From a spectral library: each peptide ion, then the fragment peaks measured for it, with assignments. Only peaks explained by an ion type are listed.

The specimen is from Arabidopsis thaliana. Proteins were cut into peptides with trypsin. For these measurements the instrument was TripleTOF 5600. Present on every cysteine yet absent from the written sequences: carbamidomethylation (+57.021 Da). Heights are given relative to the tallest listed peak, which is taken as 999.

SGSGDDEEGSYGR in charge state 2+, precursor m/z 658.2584
145.063	401	b2
175.120	148	y1
214.086	127	b3-18
232.094	127	b3
232.144	253	y2
271.105	127	b4-18
386.132	211	b5-18
501.163	211	b6-18
539.256	999	y5
577.218	190	y11-18^2
668.303	992	y6
759.248	190	b8-18
779.328	190	y7-18
797.344	885	y7
912.381	823	y8
1027.382	468	y9
1066.387	148	y10-18
1084.425	746	y10
1171.468	317	y11
Est. probability: 0.99